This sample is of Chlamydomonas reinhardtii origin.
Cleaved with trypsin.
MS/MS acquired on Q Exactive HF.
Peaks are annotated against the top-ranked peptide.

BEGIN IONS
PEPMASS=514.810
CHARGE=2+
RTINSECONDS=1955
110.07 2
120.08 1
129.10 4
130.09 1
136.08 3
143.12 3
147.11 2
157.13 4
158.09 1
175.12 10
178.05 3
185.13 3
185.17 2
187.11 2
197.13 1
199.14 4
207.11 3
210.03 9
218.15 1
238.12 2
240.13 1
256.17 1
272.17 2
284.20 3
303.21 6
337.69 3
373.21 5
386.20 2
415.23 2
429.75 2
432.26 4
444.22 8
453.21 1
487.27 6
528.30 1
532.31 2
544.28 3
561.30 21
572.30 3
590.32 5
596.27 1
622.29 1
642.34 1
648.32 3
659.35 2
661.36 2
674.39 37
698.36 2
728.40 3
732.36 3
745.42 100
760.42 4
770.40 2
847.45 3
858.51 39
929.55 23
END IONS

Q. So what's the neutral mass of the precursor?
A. A neutral mass of 1027.605 Da follows from (m/z − 1.00728) × 2.

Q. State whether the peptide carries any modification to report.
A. Modifications to report: none.

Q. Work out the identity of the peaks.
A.
m/z 745.42: y6
m/z 858.51: y7
m/z 674.39: y5
m/z 929.55: y8
m/z 561.30: y4
m/z 175.12: y1
m/z 303.21: y2
m/z 373.21: y6^2
m/z 157.13: internal AI-CO
m/z 728.40: y6-NH3
m/z 544.28: y4-NH3
m/z 143.12: a2
m/z 337.69: y5^2
m/z 284.20: b3
m/z 185.13: internal AI
m/z 429.75: y7^2
m/z 415.23: y3-NH3
m/z 158.09: y1-NH3
m/z 256.17: internal AIA

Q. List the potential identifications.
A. VAIAIEEKR
Confidence in the match: high

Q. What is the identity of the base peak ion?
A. The ion y6 gives the peak at m/z 745.42; it corresponds to the last 6 residues (AIEEKR), charge 1+.

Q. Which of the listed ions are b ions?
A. b3.

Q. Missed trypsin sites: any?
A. 1, namely after K8.

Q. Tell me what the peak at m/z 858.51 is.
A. The ion y7 gives the peak at m/z 858.51; it corresponds to the last 7 residues (IAIEEKR), charge 1+.